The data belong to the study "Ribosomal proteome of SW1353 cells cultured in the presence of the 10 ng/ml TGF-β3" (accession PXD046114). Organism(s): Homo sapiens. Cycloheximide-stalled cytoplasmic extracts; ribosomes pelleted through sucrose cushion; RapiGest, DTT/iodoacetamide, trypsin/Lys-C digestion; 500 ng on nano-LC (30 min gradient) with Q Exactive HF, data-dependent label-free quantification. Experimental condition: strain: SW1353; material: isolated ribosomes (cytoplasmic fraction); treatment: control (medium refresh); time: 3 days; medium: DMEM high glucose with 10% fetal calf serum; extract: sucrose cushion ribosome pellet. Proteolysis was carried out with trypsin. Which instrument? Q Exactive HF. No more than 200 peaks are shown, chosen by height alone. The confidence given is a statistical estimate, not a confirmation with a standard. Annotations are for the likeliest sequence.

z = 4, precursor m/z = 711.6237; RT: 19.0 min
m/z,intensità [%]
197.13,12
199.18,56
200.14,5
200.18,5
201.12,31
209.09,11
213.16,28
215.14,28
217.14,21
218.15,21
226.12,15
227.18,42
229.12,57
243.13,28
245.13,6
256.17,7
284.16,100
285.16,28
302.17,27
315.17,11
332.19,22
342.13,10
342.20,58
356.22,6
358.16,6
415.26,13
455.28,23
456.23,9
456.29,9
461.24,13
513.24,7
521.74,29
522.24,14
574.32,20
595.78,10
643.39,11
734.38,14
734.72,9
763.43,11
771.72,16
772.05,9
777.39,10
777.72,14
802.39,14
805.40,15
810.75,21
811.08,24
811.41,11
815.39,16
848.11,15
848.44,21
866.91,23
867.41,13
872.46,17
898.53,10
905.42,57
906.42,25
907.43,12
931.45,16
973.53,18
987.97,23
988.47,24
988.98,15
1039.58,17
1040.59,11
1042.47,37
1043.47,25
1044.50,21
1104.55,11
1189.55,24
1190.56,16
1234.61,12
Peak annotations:
- 218.15: y2 +AK
- 332.19: y3 +N
- 461.24: y4 +E
- 574.32: y5 +I
- 905.42: y8 +TDD
- 1042.47: y9 +H
- 521.74: y9++
- 1189.55: y10 +F
- 802.39: y14++
- 866.91: y15++ +E
- 987.97: y17++ +NK
- 1044.50: y18++ +I
- 734.38: y19+++ +L
- 777.39: y20+++ +E
- 848.11: y22+++ +LV
- 302.17: b3 +STI
- 415.26: b4 +L
- 200.14: y2-H2O
- 201.12: y2-NH3
- 315.17: y3-NH3
- 513.24: y9-NH3++
- 284.16: b3-H2O
- 197.13: internal TI-H2O
- 199.18: internal IL-CO
- 213.16: internal LV
- 215.14: internal TI
- 227.18: internal IL
- 229.12: internal VE
- 342.20: internal LVE
- 358.16: internal DIE
- 455.28: internal ILVE
- 200.18: internal IL-CO 13C
- 456.29: internal ILVE 13C
- 522.24: y9++ 13C
- 734.72: y19+++ 13C
- 777.72: y20+++ 13C
- 848.44: y22+++ 13C
- 867.41: y15++ 13C
- 906.42: y8 13C
- 907.43: y8 13C2
- 988.47: y17++ 13C
- 988.98: y17++ 13C2
- 1043.47: y9 13C
- 1190.56: y10 13C
Top candidate: STILVELINKEETALFHTDDIENAK (0.99)
Modified residues: none
Formula: C125H203N31O44
Calculated monoisotopic mass: 2842.4600 Da
Precursor error: +2.0 ppm
Share of listed intensity explained: 73%
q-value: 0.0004
Protein: Tyrosine-protein phosphatase non-receptor type 14 (PTPN14, Q15678)
Location: 265-289
Species: Homo sapiens
Precursor neutral mass: 2842.466 Da
Order taken from the database: S1-I3, N9-K10, E12-L15, T18-D20, A24-K25